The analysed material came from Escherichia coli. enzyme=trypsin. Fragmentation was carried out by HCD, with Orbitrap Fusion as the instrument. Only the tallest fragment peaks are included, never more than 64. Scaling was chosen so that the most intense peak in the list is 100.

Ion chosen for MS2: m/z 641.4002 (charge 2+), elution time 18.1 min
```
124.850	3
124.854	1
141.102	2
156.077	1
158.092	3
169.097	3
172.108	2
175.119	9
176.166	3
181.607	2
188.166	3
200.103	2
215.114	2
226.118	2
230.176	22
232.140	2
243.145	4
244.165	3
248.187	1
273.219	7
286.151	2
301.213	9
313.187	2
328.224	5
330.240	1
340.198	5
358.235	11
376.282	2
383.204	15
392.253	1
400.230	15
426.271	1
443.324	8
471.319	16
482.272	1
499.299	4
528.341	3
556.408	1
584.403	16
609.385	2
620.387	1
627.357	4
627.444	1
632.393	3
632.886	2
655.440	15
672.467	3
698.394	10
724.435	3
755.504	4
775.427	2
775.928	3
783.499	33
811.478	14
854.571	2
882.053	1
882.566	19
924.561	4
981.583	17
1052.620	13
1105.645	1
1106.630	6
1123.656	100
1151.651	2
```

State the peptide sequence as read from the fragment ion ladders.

The precursor, m/z 641.4002 with charge state 2+, has neutral mass 1280.786 Da.

Series: y; read from: C-terminus; start: water plus a proton (19.018):
y1 175.119: +156.101 = R
y2 232.140: +57.021 = G
y4 400.230: +168.090 = perhaps A + P (order unknown)
y5 499.299: +99.069 = V
y6 627.357: +128.058 = Q
y7 698.394: +71.037 = A
y8 811.478: +113.084 = L/I
y9 924.561: +113.083 = L/I
y10 981.583: +57.022 = G
Interval from the last y ion to the full peptide (MH+): 300.21 = A with the terminal +229.16

b series, read from the N-terminus, beginning at a proton (1.007):
b ion 655.440: +654.433 = an unresolved gap
b ion 783.499: +128.059 = Q
b ion 882.566: +99.067 = V

That gives [TMT6plex]-AGLLAQV[168.090 Da]GR; these steps do not settle the rest. L stands for leucine or isoleucine, which have the same mass.

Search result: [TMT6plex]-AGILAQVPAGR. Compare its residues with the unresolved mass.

PA weighs 168.090, for the gap of 168.090.
Peptide mass: 1280.777 Da (calculated).

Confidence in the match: 0.99
Assigned peaks: int PA-CO = 141.102; y1-NH3 = 158.092; int PA = 169.097; int AQ-CO = 172.108; y1 = 175.119; int AQ = 200.103; y2-NH3 = 215.114; int PAG = 226.118; y2 = 232.140; y3-NH3 = 286.151; int LAQ = 313.187; y4-NH3 = 383.204; y4 = 400.230; int ILAQ = 426.271; y5-NH3 = 482.272; y5 = 499.299; y6 = 627.357; precursor-H2O^2+ = 632.393; precursor-NH3^2+ = 632.886; b5 = 655.440; y7 = 698.394; b6 = 783.499; y8 = 811.478; a7 = 854.571; b7 = 882.566; y9 = 924.561; y10 = 981.583